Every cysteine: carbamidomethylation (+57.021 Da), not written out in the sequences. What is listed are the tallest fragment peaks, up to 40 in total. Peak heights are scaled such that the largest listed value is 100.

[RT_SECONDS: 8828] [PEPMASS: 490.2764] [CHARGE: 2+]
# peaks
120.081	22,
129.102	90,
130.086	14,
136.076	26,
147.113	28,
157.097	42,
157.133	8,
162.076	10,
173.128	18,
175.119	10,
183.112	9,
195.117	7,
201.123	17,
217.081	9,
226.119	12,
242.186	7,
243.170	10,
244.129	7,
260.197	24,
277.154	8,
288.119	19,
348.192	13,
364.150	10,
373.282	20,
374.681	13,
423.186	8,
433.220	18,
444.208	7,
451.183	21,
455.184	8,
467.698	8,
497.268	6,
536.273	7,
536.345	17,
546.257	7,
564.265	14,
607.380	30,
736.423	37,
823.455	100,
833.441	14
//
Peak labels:
mz,ion
120.081,F immonium
129.102,a(1)
130.086,y(1)-17
147.113,y(1)
157.097,b(1)
173.128,internal-SL-28
183.112,internal-SL-18
201.123,internal-SL
217.081,internal-SE
226.119,b(2)-18
242.186,y(2)-18
243.170,y(2)-17
244.129,b(2)
260.197,y(2)
348.192,internal-FSL
364.150,internal-SEF
373.282,y(3)
451.183,internal-SEFS
607.380,y(5)
736.423,y(6)
823.455,y(7)
833.441,b(7)
Call: [Carbamyl]-LSEFSLLK
Certainty: strong, 90%
Molecular formula: C45H74N10O14
Calculated monoisotopic mass: 978.5386 Da
Error: -0.4 ppm
Bond coverage: 6 of 7
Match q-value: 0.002
Measured neutral mass: 978.538 Da

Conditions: Sample conditions: organism: human gut microbiota; material: fecal microbes (stool). Proteolysis: trypsin. The mass spectrometer used was Orbitrap Fusion, with HCD as the fragmentation method.